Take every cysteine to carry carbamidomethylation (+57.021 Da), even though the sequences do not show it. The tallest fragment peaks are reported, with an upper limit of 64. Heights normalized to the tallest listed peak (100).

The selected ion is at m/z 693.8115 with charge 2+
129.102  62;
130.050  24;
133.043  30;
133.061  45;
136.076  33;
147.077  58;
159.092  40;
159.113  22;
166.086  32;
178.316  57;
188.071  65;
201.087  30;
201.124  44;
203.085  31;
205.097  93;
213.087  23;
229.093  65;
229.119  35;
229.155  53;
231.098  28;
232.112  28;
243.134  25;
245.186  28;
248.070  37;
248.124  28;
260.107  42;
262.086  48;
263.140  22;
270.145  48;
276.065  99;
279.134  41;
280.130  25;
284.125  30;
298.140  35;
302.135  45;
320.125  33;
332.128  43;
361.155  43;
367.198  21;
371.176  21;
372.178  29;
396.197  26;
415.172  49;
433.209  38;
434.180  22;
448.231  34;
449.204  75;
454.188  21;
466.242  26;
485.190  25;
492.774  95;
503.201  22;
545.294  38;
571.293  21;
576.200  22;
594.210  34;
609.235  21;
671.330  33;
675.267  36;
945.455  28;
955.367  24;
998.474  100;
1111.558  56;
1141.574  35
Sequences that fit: {"DCLGCVHPISTQ": 0.90}
Modifications: only the fixed ones
Chemical formula: C56H91N17O20S2
Calculated monoisotopic mass: 1385.6068 Da
Precursor mass error: +1.2 ppm
Bonds covered: 5 of 11
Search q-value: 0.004
Precursor neutral mass: 1385.608 Da
Termini: one end was not made by the enzyme
Order not fixed by the main ion series: D1-C2, G4-H7, P8-S10
Identified fragments: 130.050 y1-NH3, 133.043 immonium C(cam), 147.077 y1, 231.098 y2-NH3, 248.070 a2, 248.124 y2, 276.065 b2, 361.155 a3, 454.188 int. GCVH, 545.294 y5, 998.474 y9, 1111.558 y10

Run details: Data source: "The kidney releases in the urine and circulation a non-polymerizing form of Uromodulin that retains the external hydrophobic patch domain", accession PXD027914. Origin (species): Homo sapiens. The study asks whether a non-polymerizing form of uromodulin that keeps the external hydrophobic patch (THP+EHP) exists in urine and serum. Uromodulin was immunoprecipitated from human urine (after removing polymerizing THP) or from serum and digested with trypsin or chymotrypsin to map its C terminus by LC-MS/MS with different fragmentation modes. Sample details: method: Orbitrap Fusion Lumos, chymotrypsin digest, EThcD. Digestion protease: chymotrypsin. The spectra were recorded with HCD fragmentation.